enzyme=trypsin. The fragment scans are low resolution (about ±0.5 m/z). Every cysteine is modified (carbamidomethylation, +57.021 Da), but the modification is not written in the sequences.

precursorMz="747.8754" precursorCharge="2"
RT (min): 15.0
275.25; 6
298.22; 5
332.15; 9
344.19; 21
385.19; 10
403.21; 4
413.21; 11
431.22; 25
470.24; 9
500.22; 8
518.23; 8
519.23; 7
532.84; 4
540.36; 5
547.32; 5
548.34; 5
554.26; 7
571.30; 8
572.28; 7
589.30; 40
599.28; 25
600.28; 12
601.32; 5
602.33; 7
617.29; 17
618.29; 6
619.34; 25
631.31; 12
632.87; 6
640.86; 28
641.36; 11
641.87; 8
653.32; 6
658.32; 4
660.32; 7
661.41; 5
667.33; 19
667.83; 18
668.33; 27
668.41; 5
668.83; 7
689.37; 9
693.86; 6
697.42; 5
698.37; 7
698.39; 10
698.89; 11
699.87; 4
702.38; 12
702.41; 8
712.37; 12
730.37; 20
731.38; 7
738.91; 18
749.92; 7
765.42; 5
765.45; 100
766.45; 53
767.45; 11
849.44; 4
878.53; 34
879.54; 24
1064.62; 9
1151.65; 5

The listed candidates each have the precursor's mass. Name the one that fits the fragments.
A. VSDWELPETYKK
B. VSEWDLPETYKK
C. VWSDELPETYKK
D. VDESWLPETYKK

D, i.e. VDESWLPETYKK.

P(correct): 99%
Ion assignments: y6 = 765.45; y6+i = 766.45; a5 = 589.30; y7 = 878.53; y10^2 = 640.86; y5 = 668.33; b5-H2O = 599.28; b4 = 431.22; y7+i = 879.54; b3 = 344.19; b6 = 730.37; prec-H2O^2 = 738.91; b5 = 617.29; b6-H2O = 712.37; a6 = 702.38; b5-H2O+i = 600.28; b4-H2O = 413.21; y11^2 = 698.39; y11-H2O^2 = 689.37; y8 = 1064.62; b6+i = 731.38; b5+i = 618.29; y2 = 275.25; y9 = 1151.65; a4 = 403.21; y8^2 = 532.84